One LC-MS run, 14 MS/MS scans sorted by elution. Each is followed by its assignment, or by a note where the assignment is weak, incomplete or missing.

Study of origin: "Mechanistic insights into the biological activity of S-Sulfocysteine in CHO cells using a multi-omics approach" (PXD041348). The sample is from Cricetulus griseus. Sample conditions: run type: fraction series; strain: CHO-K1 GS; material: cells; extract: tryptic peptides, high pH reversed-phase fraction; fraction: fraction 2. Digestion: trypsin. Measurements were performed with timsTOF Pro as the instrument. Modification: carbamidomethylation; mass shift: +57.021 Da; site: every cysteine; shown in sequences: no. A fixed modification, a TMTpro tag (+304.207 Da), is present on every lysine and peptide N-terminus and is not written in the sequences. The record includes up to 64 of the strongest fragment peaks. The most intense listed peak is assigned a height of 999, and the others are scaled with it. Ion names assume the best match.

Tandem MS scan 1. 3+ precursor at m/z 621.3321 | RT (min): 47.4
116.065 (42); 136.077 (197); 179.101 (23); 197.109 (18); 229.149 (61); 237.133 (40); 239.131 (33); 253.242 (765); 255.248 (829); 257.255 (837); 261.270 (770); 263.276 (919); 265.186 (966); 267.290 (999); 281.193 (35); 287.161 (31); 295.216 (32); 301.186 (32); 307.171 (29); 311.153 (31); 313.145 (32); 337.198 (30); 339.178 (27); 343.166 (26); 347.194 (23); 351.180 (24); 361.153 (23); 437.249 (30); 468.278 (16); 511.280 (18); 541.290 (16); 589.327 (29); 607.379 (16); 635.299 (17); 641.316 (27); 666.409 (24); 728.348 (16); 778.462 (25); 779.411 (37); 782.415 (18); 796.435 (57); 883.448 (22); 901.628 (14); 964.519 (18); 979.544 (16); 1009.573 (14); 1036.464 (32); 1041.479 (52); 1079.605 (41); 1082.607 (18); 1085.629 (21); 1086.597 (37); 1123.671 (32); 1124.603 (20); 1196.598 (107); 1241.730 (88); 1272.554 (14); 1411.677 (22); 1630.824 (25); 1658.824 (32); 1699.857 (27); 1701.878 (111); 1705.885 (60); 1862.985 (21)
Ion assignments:
136.077  immonium Y
468.278  b1
541.290  b7²⁺
666.409  y3
779.411  b4-NH3
796.435  b4
883.448  b5
979.544  y6
1196.598  b8
1411.677  b10
Peptide call: YRGDSPTDSQK (confidence 0.45)
Precursor neutral mass: 1860.974 Da

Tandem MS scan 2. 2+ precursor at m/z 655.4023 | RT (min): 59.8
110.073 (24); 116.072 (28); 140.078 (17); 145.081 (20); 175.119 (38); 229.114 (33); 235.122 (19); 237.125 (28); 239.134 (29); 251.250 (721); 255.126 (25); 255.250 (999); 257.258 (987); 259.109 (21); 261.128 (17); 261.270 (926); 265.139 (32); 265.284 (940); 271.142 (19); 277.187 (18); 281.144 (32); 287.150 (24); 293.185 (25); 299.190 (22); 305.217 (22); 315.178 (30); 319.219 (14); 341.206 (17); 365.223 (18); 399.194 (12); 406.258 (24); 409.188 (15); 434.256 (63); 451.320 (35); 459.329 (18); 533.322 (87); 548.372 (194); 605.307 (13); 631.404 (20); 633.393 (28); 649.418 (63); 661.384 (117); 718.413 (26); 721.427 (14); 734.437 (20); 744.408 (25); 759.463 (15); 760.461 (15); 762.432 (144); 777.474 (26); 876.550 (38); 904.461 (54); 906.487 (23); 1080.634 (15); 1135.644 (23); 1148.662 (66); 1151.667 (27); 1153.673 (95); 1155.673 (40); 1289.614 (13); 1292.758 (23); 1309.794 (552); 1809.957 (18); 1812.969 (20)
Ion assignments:
116.072  y1
406.258  a1
434.256  b1
533.322  b2
548.372  y2
631.404  y3-H2O
633.393  a4
649.418  y3
661.384  b4
734.437  a5
759.463  y5-H2O
760.461  y5-NH3
762.432  b5
777.474  y5
876.550  y6
1309.794  precursor
Peptide call: EVAGTKP (confidence 0.60)
Precursor neutral mass: 1308.790 Da

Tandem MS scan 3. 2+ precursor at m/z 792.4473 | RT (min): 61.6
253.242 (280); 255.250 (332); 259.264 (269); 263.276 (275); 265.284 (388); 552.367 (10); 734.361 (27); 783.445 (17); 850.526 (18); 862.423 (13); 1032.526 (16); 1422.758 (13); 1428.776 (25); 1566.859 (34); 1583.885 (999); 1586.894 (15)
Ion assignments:
552.367  y2
734.361  b4
783.445  precursor-H2O²⁺
850.526  y5
862.423  b5
1032.526  b7
1583.885  precursor
Peptide call: GQEDQGLTK (confidence 0.75)
Precursor neutral mass: 1582.880 Da

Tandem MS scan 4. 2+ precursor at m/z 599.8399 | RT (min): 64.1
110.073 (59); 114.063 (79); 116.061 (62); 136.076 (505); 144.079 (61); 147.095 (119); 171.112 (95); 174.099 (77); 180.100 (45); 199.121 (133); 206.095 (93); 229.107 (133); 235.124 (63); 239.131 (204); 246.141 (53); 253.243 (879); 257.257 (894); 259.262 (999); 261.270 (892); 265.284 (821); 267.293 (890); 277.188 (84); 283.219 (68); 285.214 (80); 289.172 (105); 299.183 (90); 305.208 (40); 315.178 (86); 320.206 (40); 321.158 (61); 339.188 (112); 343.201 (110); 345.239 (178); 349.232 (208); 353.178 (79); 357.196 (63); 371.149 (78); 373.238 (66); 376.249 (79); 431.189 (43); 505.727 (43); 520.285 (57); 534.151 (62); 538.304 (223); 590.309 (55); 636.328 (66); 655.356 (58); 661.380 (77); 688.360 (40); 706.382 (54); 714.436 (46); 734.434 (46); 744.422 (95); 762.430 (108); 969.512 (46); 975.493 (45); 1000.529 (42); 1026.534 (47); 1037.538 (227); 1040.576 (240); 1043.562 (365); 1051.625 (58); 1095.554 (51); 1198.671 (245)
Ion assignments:
136.076  immonium Y
321.158  y2-NH3
376.249  b1
520.285  y4-H2O
538.304  y4
661.380  b4
734.434  a5
744.422  b5-H2O
762.430  b5
1198.671  precursor
Peptide call: AVADTVYR (confidence 0.40)
Precursor neutral mass: 1197.665 Da

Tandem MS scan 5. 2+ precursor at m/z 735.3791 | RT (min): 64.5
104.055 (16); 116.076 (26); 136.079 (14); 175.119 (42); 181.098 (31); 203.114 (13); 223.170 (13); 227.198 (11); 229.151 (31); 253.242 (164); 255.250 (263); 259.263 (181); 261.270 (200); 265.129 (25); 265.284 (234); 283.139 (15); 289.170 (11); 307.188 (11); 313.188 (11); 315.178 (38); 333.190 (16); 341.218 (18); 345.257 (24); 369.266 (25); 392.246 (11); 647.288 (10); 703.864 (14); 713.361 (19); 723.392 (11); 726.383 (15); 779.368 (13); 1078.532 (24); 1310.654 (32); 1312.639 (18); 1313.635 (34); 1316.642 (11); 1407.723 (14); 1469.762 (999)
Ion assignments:
104.055  immonium M
175.119  y1
315.178  y3-H2O
333.190  y3
392.246  b1
726.383  precursor-H2O²⁺
779.368  y7
1078.532  y10
1469.762  precursor
Peptide call: SPTTVMSEGTR (confidence 0.65)
Precursor neutral mass: 1468.744 Da

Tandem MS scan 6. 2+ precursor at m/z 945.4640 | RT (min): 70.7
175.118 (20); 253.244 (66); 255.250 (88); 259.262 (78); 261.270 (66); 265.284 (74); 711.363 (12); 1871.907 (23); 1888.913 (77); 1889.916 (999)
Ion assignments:
175.118  y1
711.363  b4
1889.916  precursor
Peptide call: FGSDSSGSTESGAGAIR (confidence 0.60)
Precursor neutral mass: 1888.913 Da

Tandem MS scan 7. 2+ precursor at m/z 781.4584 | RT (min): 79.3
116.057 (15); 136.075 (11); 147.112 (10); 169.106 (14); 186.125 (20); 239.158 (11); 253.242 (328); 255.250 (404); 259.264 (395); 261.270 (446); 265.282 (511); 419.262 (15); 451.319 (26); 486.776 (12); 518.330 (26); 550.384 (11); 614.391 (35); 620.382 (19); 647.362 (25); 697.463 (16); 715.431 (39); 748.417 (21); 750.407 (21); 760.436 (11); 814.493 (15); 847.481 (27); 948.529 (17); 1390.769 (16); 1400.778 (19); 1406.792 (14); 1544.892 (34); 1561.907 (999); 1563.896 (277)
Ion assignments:
136.075  immonium Y
419.262  b1
451.319  y1
518.330  b2
614.391  y2
647.362  b3
715.431  y3
748.417  b4
814.493  y4
847.481  b5
948.529  b6
1561.907  precursor
Peptide call: NVETVTYK (confidence 0.90)
Modified residues: only the fixed ones
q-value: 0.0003
Precursor neutral mass: 1560.902 Da

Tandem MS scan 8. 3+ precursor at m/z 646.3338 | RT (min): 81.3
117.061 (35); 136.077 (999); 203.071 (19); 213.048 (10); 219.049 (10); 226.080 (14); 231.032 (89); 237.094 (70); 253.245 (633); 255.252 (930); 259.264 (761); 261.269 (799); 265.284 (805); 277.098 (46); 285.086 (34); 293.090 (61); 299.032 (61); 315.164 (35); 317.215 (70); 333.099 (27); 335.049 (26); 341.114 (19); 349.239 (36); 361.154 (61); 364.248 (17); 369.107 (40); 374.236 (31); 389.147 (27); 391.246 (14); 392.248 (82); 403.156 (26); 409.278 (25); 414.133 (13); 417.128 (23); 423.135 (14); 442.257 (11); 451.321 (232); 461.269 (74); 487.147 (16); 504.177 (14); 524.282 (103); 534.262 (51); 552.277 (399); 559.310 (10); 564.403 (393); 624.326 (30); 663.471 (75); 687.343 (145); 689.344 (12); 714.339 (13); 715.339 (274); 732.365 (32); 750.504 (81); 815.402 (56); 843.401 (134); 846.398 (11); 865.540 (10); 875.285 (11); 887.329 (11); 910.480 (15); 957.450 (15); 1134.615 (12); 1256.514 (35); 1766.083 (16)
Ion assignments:
136.077  immonium Y
364.248  a1
392.248  b1
451.321  y1
524.282  a2
534.262  b2-H2O
552.277  b2
564.403  y2
663.471  y3
687.343  a3
715.339  b3
750.504  y4
815.402  a4
843.401  b4
865.540  y5
957.450  b5
1256.514  b8-H2O
Peptide call: SCYQNDDSVLK (confidence 0.99)
Modified residues: only the fixed ones
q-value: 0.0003
Precursor neutral mass: 1935.980 Da

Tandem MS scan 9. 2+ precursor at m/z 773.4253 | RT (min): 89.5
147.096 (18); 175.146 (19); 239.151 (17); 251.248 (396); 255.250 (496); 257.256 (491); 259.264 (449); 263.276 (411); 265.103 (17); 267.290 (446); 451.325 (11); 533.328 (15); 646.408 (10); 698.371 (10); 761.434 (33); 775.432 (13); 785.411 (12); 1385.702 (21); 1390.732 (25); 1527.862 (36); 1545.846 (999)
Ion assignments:
451.325  y1
533.328  b2
646.408  b3
698.371  y3
761.434  b4
785.411  y4
1545.846  precursor
Peptide call: LDLDSSCK (confidence 0.80)
Precursor neutral mass: 1544.836 Da

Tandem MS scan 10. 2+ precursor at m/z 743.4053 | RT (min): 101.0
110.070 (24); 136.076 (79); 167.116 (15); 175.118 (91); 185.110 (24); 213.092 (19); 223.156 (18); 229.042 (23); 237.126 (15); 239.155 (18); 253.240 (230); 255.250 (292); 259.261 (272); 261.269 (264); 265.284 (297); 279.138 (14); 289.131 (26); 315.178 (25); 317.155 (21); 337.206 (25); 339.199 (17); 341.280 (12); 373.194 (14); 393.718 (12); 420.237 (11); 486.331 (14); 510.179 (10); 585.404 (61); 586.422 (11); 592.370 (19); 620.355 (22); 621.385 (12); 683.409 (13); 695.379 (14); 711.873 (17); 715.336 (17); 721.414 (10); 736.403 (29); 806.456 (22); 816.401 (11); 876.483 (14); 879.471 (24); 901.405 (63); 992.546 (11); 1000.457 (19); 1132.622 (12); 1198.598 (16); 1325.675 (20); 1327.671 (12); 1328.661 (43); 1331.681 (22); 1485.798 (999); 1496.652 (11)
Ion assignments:
136.076  immonium Y
175.118  y1
486.331  y4
585.404  y5
683.409  y6-NH3
715.336  b3
901.405  b5
1000.457  b6
1198.598  b8
1485.798  precursor
Peptide call: SCYADVVVLR (confidence 0.80)
Precursor neutral mass: 1484.796 Da

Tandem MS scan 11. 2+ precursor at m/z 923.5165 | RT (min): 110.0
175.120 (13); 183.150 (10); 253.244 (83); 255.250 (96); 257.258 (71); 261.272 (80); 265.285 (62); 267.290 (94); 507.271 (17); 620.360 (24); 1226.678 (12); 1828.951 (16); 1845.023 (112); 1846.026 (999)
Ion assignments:
175.120  y1
507.271  b2
620.360  b3
1226.678  y11
1846.026  precursor
Peptide call: SDIPETVPLSTINR (confidence 0.60)
Precursor neutral mass: 1845.018 Da

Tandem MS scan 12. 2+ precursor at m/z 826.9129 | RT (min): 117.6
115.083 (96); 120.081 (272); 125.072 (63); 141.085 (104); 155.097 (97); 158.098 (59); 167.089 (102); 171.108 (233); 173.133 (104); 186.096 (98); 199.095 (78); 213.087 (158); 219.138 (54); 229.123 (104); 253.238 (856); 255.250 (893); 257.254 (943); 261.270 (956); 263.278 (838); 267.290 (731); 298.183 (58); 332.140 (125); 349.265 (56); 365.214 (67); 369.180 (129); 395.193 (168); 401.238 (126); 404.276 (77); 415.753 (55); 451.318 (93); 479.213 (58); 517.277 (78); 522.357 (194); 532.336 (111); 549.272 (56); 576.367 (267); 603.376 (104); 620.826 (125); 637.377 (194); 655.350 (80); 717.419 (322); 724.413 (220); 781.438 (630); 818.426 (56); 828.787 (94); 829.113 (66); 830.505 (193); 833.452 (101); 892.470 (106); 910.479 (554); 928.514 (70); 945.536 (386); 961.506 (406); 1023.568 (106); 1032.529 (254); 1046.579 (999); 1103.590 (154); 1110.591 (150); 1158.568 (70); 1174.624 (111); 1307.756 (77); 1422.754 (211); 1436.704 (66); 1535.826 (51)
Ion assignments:
120.081  immonium F
332.140  y3
479.213  y4
576.367  b3
833.452  b5
961.506  b7
1032.529  b8
1103.590  b9
1174.624  b10
Peptide call: ASLPCAGAAAFPTD (confidence 0.65)
Precursor neutral mass: 1651.811 Da

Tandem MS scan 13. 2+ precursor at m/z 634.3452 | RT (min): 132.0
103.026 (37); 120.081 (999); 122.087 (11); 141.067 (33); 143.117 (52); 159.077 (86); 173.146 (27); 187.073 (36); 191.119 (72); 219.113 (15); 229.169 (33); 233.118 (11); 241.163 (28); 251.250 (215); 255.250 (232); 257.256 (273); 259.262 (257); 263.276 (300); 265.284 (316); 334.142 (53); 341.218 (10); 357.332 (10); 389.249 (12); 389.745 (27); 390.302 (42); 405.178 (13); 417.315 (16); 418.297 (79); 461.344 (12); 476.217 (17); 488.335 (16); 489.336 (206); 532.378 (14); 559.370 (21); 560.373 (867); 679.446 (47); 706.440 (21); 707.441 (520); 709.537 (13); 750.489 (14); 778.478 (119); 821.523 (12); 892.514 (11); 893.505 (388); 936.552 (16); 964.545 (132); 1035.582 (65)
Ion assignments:
120.081  immonium F
159.077  AD-CO internal
187.073  AD internal
191.119  AF-CO internal
219.113  AF internal
334.142  FAD internal
390.302  a1
405.178  AFAD internal
418.297  b1
461.344  a2
489.336  b2
532.378  a3
560.373  b3
679.446  a4
707.441  b4
778.478  b5
893.505  b6
936.552  a7
964.545  b7
1035.582  b8
Peptide call: IAAFADAAVD (confidence 0.99)
Modified residues: only the fixed ones
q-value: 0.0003
Protein's organism: Cricetulus griseus
Precursor neutral mass: 1266.676 Da

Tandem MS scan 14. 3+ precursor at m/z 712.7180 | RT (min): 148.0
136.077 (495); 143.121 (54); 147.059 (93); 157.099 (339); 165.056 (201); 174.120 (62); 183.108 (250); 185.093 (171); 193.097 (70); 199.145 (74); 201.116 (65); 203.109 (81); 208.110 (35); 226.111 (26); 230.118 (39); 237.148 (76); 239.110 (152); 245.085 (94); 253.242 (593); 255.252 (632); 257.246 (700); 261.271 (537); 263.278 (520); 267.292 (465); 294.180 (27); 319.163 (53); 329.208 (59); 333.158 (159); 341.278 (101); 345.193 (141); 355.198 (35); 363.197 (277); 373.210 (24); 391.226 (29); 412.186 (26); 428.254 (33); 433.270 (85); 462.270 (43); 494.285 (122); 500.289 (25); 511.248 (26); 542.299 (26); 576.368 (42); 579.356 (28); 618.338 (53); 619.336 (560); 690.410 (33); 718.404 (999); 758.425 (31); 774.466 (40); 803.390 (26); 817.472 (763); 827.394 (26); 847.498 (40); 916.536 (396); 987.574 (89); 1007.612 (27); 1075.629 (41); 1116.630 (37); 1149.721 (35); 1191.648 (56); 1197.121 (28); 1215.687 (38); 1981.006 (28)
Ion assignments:
136.077  immonium Y
355.198  PSLG internal
433.270  b1
619.336  b3
690.410  a4
718.404  b4
803.390  y8-NH3
817.472  b5
916.536  b6
987.574  b7
1116.630  b8
1215.687  b9
Peptide call: QADVVVAEVTQPSLGVGY (confidence 0.85)
Modified residues: only the fixed ones
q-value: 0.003
Protein's organism: Cricetulus griseus
Precursor neutral mass: 2135.132 Da